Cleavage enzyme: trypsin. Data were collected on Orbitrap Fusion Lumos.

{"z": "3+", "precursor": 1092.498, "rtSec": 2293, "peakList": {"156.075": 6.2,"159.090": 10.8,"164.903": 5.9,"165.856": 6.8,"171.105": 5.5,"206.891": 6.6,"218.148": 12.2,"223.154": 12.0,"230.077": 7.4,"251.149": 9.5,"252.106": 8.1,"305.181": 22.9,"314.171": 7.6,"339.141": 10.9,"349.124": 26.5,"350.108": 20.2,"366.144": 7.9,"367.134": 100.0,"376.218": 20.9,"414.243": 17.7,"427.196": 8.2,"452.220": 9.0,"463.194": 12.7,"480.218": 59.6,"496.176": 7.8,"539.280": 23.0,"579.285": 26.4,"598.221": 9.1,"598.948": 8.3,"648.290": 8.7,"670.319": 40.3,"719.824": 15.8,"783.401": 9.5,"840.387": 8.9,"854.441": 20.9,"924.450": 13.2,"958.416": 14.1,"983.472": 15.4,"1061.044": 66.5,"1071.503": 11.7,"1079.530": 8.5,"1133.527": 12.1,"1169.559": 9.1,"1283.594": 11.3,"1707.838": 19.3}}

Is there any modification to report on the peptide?
No modification to report.

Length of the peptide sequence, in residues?
29 amino acid residues.

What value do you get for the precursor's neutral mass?
Taking the proton mass 1.00728 off the m/z and then multiplying by 3 gives 3274.472 Da.

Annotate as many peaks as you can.
b(3) 367.134
b(4) 480.218
y(6) 670.319
b(3)-18 349.124
b(5) 579.285
y(5) 539.280
y(3) 305.181
y(8) 854.441
y(4) 376.218
b(3)-17 350.108
y(9) 983.472
b(8)-18 924.450
b(4)-17 463.194
y(2) 218.148
HI-28 internal 223.154
y(11) 1283.594
a(3) 339.141
Imm-W 159.090
y(7) 783.401
HI internal 251.149
y(10) 1169.559
a(4) 452.220
b(9) 1079.530
NH internal 252.106
MYA internal 366.144
EAI internal 314.171
b(2) 230.077

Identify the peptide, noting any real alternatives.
{"DNHIVYSLHGDGELQEGQNWEAIMYASAK": "99%"}

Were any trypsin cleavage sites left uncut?
No.

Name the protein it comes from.
Transketolase domain protein (Fjoh_0048, A5FNX7), residues 140 to 168.

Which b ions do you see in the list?
b2, b3, b4, b5 and b9.

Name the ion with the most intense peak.
m/z 367.134 is identified as b(3), representing the first 3 residues (DNH), charge 1+.